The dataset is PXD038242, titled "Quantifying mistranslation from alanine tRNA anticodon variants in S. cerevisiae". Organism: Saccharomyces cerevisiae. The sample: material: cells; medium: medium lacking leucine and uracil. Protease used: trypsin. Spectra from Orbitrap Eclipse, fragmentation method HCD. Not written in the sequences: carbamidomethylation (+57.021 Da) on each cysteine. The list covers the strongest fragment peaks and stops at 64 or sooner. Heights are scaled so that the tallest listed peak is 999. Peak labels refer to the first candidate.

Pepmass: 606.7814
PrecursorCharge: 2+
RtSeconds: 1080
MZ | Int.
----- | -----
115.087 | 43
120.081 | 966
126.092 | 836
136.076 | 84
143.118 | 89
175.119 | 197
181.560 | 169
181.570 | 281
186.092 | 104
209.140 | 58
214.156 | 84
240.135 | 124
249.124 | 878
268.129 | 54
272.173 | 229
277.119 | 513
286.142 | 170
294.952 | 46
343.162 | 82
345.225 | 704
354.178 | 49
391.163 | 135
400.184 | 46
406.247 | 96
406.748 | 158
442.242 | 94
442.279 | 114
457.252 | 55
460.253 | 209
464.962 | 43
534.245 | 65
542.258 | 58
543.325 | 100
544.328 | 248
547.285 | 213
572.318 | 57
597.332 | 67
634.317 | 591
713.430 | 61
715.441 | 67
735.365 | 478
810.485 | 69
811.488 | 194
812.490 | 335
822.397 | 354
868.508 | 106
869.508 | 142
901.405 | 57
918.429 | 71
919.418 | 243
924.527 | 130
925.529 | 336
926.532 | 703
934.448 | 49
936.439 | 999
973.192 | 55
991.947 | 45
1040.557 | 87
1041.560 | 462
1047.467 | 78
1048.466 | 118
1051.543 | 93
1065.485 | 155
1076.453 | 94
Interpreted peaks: 120.081 [immonium F], 175.119 [y1], 249.124 [a2], 277.119 [b2], 286.142 [int(N(+0.98)GL)], 345.225 [y3], 391.163 [b3], 442.242 [y4-18], 460.253 [y4], 547.285 [y5], 634.317 [y6], 735.365 [y7], 822.397 [y8], 918.429 [y9-18], 919.418 [y9-17], 936.439 [y9], 1047.467 [y10-18], 1048.466 [y10-17], 1065.485 [y10]
Suggested sequence: FENSTSSN(+0.98)GLR [very strong]
Theoretical neutral mass: 1211.5418 Da; Precursor mass error: +5.3 ppm; Share of listed intensity explained: 52%; Backbone bonds with an ion: 9 of 10; Protein: SAGA complex/NuA4 acetyltransferase complex subunit TRA1 (TRA1, P38811); Protein positions: 205-215; Organism: Saccharomyces cerevisiae; Neutral mass: 1211.548 Da; Stretches of unproven order: G9-L10